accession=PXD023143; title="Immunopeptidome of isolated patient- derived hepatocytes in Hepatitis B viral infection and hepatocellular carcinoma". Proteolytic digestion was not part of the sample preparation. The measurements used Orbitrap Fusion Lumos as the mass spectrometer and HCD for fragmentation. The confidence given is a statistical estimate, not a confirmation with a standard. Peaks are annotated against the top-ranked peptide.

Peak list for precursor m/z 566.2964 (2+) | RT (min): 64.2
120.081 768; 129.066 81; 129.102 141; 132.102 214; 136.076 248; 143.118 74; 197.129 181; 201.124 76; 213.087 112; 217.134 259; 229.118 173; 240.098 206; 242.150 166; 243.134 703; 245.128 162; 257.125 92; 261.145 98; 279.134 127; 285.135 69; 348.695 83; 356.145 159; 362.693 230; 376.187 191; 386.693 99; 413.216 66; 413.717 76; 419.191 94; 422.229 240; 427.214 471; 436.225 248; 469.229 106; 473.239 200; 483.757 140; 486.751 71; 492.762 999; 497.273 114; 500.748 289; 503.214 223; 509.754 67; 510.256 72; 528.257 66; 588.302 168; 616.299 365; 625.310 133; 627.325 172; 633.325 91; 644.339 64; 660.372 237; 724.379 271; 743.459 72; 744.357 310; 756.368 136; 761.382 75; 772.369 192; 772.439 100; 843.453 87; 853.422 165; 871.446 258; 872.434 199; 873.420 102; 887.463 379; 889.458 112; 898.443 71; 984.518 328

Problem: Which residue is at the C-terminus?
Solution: Leucine or isoleucine [L/I].

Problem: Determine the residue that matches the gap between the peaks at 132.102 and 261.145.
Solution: A gap of 129.043 fits glutamate (E), residue mass 129.043.

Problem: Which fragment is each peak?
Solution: 132.102 (y1), 261.145 (y2), 497.273 (y4), 644.339 (y5), 772.439 (y6), 887.463 (y7), 984.518 (y8), 492.762 (y8++), 245.128 (b2), 386.693 (b6++), 871.446 (b7), 436.225 (b7++), 500.748 (b8++), 243.134 (y2-H2O), 483.757 (y8-H2O++), 217.134 (a2), 843.453 (a7), 201.124 (int(VE-CO)), 213.087 (int(PD)), 229.118 (int(VE)), 285.135 (int(FH)), 528.257 (int(DKFH)), 625.310 (int(PDKFH)), 724.379 (int(PDKFHV)), 120.081 (F immonium)

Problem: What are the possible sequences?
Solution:
1) FPDKFHVEL [99%]